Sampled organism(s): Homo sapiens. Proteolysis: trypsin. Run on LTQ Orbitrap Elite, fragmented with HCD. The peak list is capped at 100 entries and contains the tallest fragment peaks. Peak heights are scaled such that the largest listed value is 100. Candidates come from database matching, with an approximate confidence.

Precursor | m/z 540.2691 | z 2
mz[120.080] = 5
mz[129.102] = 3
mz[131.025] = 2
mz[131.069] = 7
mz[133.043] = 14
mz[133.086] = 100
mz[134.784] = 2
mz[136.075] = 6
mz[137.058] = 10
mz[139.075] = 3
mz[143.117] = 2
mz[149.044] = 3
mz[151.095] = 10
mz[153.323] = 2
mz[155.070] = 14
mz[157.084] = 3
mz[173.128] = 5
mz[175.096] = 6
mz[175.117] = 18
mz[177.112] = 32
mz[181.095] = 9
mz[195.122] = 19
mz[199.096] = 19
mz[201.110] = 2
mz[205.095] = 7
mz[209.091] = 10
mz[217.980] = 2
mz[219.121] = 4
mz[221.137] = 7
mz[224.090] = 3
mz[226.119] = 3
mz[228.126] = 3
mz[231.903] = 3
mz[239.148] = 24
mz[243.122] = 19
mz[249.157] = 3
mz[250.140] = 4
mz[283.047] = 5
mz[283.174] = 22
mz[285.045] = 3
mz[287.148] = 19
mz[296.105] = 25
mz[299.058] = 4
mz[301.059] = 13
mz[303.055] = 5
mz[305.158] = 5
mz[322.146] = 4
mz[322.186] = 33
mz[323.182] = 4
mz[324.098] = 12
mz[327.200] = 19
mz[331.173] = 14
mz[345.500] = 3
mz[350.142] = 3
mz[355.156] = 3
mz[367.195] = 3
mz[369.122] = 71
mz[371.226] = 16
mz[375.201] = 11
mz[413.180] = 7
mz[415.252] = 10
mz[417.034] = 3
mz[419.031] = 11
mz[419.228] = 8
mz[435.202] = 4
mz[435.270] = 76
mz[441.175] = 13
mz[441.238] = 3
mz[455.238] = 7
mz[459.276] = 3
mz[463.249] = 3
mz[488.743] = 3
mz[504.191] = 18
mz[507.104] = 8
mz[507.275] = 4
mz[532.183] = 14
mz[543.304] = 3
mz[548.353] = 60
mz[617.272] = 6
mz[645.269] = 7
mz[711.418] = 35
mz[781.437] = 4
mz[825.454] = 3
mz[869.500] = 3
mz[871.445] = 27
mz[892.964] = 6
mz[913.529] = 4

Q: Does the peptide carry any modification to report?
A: Yes. On the peptide: cyclisation to pyroglutamate on the N-terminus and carbamidomethylation on C3.

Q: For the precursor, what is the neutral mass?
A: 1078.524 Da, calculated as (m/z − 1.00728) × 2.

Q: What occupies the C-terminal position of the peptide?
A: Arginine [R].

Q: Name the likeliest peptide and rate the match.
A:
1. [-17.0265]-QPC[+57.0215]YILFR (almost certain)

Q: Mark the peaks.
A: {"imm(F)": 120.08, "imm(C(cam))": 133.04, "imm(Y)": 136.08, "y1": 175.12, "a2": 181.10, "b2": 209.09, "y2-NH3": 305.16, "y2": 322.19, "b3": 369.12, "y3": 435.27, "a4": 504.19, "b4": 532.18, "y4": 548.35, "a5": 617.27, "b5": 645.27, "y5": 711.42, "y6": 871.45}

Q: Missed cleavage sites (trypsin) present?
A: No.

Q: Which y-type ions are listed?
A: y1, y2, y3, y4, y5 and y6.